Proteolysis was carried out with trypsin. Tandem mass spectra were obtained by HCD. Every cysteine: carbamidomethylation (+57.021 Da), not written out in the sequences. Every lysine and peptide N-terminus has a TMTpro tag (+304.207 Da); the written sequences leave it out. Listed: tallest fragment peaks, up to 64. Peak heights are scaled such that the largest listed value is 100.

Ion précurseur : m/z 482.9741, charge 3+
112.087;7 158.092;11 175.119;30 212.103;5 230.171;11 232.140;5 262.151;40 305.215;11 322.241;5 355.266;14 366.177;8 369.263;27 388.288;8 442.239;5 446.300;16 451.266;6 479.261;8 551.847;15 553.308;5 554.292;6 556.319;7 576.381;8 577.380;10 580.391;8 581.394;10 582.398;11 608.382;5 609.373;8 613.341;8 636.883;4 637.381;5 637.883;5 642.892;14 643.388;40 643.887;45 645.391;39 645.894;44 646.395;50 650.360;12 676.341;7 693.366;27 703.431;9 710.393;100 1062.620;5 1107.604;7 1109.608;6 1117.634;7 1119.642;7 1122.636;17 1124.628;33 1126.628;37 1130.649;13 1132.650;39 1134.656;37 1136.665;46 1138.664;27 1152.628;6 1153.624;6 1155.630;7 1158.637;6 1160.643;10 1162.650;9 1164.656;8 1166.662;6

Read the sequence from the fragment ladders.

Neutral mass 1445.900 Da (precursor m/z 482.9741, 3+).

y series, read from the C-terminus, starting from water plus a proton (19.018):
y1 175.119: +156.101 = R
y2 232.140: +57.021 = G
y? 556.319: +324.179 = an unresolved gap
y? 613.341: +57.022 = G
y? 710.393: +97.052 = P
Last y -> MH+ (whole peptide): 736.51 = K(+304.21) with the terminal +304.21

That gives KPG<gap 324.179>GR; these steps do not settle the rest.

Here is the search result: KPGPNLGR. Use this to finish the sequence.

324.179 = PNL (calculated 324.180)
Calculated mass 1445.896 Da; observed 1445.900 Da.

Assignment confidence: high
Explained peaks: Imm-R-NH3 at 112.087, y1-NH3 at 158.092, y1 at 175.119, y2 at 232.140, cleaved tag at 305.215, internal PGPN at 366.177, b1++ at 369.263, y4-NH3 at 442.239, b3++ at 446.300, internal PGPNL at 479.261, b5++ at 551.847, y5 at 556.319, b6++ at 608.382, y6 at 613.341, y7-NH3 at 693.366, y7 at 710.393